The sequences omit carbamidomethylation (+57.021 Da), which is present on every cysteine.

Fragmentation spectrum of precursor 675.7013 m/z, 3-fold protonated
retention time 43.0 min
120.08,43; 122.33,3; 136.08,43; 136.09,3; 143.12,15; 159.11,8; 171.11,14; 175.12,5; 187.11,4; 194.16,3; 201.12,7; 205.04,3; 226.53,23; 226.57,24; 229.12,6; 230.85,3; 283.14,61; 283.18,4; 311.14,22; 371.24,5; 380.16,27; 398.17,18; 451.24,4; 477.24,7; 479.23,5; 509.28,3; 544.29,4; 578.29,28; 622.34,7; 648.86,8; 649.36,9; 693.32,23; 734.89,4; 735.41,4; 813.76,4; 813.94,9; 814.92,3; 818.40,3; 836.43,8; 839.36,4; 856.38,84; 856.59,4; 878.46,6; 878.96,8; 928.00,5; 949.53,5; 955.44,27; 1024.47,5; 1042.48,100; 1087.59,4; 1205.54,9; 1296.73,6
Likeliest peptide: AVVESATAPLHIVDNHPVR, probability 0.90
PTMs: none
Molecular formula: C89H145N27O27
Calculated monoisotopic mass: 2024.0803 Da
Precursor mass error: +0.9 ppm
Matched intensity: 15%
Bonds covered: 10 of 18
Neutral mass: 2024.082 Da
Stretches of unproven order: A1-V2, S5-A6, T7-A8, P9-H11, V13-D14, N15-H16, P17-V18
Peak identities:
- 175.12: y1
- 371.24: y3
- 622.34: y5
- 836.43: y7
- 949.53: y8
- 1296.73: y11
- 648.86: y11++
- 734.89: y13++
- 813.94: y15++
- 878.46: y16++
- 928.00: y17++
- 171.11: b2
- 143.12: a2
- 649.36: y11++ M+1
- 878.96: y16++ M+1

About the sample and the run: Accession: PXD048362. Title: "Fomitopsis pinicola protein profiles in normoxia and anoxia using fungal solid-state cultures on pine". The sample material stems from Fomitopsis pinicola. The digesting enzyme was trypsin. Spectra from Orbitrap Exploris 480.